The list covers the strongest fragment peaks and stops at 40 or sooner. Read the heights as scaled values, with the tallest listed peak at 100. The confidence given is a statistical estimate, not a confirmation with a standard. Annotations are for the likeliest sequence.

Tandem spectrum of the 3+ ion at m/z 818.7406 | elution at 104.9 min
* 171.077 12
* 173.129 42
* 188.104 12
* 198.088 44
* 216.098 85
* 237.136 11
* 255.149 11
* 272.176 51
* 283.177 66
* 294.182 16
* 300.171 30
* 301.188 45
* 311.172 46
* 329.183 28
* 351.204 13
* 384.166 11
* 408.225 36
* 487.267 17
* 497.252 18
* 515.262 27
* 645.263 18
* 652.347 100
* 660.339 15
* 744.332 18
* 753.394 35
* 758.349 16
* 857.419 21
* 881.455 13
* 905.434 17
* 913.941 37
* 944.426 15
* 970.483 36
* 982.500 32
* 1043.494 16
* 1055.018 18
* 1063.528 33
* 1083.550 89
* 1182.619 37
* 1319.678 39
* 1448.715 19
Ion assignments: 652.35 -> y6, 1083.55 -> y10, 216.10 -> b3, 272.18 -> IW-CO internal, 311.17 -> b4-H2O, 301.19 -> a4, 198.09 -> b3-H2O, 1319.68 -> y12, 1182.62 -> y11, 913.94 -> y16 2+, 408.23 -> y4, 970.48 -> y17 2+, 753.39 -> y7, 1063.53 -> y18 2+, 982.50 -> y9, 300.17 -> IW internal, 329.18 -> b4, 515.26 -> b5, 1448.72 -> y13, 497.25 -> b5-H2O, 1055.02 -> y18-NH3 2+, 905.43 -> y16-NH3 2+, 487.27 -> a5, 294.18 -> y2, 660.34 -> y12 2+, 351.20 -> y3, 881.46 -> y8, 188.10 -> a3, 237.14 -> HV internal
Putative IDs:
* AGSIWINTYEHVTTQTPFGGFK - 99%
Mods: none
Formula: C114H164N28O33
Calculated monoisotopic mass: 2453.2016 Da
Error: -0.6 ppm
Source protein: Mitochondrial aldehyde dehydrogenase (692889, Q2F5Y9)
Species: Bombyx mori
Order not fixed by the main ion series: A1-S3, N7-Y9, P17-F18, F21-K22

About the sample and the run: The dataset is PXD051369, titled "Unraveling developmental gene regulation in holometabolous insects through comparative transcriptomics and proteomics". The sample analysed here came from Bombyx mori. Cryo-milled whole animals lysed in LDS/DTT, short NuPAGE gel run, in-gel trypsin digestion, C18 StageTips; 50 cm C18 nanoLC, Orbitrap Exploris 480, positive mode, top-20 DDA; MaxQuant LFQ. Sample details: material: whole animal; time: egg, freshly laid (white); stage: egg. enzyme=trypsin. Instrument: Orbitrap Exploris 480 (fragmentation by HCD).